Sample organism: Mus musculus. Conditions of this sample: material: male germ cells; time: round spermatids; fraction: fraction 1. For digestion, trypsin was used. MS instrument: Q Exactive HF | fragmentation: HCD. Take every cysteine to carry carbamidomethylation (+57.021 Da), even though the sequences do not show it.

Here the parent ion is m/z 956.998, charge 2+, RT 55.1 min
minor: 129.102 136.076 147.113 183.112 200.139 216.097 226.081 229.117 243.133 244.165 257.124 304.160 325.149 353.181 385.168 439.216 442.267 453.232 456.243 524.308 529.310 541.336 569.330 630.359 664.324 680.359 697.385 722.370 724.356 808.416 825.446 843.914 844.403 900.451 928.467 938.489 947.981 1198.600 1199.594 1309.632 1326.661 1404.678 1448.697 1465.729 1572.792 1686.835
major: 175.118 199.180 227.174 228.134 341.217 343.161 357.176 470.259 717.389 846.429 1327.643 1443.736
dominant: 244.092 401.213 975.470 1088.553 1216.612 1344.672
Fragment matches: 175.118 y1 +R, 304.160 y2 +E, 401.213 y3 +P, 529.310 y4 +K, 630.359 y5 +T, 717.389 y6 +S, 846.429 y7 +E, 975.470 y8 +E, 1088.553 y9 +L, 1216.612 y10 +Q, 1344.672 y11 +Q, 1443.736 y12 +V, 722.370 y12^2+, 1572.792 y13 +E, 1686.835 y14 +N, 843.914 y14^2+, 900.451 y15^2+ +L, 227.174 b2 +LL, 341.217 b3 +N, 470.259 b4 +E, 569.330 b5 +V, 697.385 b6 +Q, 825.446 b7 +Q, 1198.600 y10-H2O, 1199.594 y10-NH3, 1326.661 y11-H2O, 1327.643 y11-NH3, 664.324 y11-NH3^2+, 453.232 b4-NH3, 680.359 b6-NH3, 808.416 b7-NH3, 199.180 a2, 442.267 a4, 541.336 a5, 200.139 int(LN-CO), 216.097 int(NE-CO), 226.081 int(NE-H2O), 228.134 int(LN), 229.117 int(EV), 243.133 int(LE), 244.092 int(NE), 257.124 int(QQ), 325.149 int(NEV-H2O), 343.161 int(NEV), 357.176 int(LNE), 456.243 int(LNEV)
Hits:
- LLNEVQQLEESTKPER | firm, 99%
Elemental formula: C81H137N23O30 | Theoretical neutral mass: 1911.9902 Da | Explained intensity: 88% | Backbone bonds with an ion: 15 of 15 | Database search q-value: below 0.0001 | Residues whose order the peaks leave open: none